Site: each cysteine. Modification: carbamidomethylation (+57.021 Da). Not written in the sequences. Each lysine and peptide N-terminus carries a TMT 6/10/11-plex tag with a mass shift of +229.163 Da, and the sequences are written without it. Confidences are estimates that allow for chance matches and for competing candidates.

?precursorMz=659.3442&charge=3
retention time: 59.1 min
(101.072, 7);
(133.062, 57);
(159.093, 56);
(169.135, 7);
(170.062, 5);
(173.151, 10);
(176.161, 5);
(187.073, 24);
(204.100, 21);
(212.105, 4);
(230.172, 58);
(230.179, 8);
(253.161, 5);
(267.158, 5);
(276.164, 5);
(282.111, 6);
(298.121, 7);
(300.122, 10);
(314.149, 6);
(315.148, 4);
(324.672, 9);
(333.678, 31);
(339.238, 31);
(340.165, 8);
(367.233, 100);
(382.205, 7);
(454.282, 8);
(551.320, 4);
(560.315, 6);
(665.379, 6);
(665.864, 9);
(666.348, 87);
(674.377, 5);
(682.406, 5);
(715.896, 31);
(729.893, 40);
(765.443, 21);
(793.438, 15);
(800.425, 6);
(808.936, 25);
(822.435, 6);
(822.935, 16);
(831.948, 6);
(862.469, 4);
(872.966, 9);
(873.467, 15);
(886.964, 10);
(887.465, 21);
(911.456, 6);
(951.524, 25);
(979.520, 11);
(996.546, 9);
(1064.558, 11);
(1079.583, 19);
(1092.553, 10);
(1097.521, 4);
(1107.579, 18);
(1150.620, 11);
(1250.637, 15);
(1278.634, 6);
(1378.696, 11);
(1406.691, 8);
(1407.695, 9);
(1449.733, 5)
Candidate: HPSDPVTRPNQWQAN
Estimated confidence: very high, 99%
Alternative assignments: n/a
PTMs: only the fixed ones | Calculated monoisotopic mass: 1974.9863 Da | Intensity explained: 63% | Cleavages seen: 11 of 14 | Protein match: Anthranilate synthase (Dhaf_4375, B8FVH8) | Position in protein: 196-210 | Taxon: Desulfitobacterium hafniense | Cleavage: one end was not made by the enzyme | Residues the ladder does not order: P2-S3, T7-R8, P9-N10
Assigned peaks: 367.23 is b1; 666.35 is b4; 230.17 is cleaved tag; 133.06 is y1; 159.09 is imm W; 729.89 is b11²⁺; 339.24 is a1; 333.68 is b4²⁺; 187.07 is y2-NH3; 204.10 is y2; 822.94 is b12²⁺; 300.12 is int PSD; 886.96 is b13²⁺; 324.67 is b4-H2O²⁺; 1407.70 is y12-H2O; 665.86 is b10²⁺; 340.17 is int PNQ; 454.28 is int PVTR; 382.21 is b5²⁺; 101.07 is imm Q; 314.15 is y3-H2O; 282.11 is int PSD-H2O; 560.32 is b8²⁺; 665.38 is int PVTRPN; 276.16 is b3²⁺; 267.16 is b3-H2O²⁺; 551.32 is b3; 315.15 is int QW; 1097.52 is y9-NH3; 862.47 is b6; 212.11 is int PN

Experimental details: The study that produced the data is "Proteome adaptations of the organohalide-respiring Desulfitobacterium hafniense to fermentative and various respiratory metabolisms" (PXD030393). Taxonomy: Desulfitobacterium hafniense DCB-2. Peptides were generated by digestion with trypsin. The peptide ions were fragmented by HCD; the mass spectrometer was Orbitrap Fusion Lumos.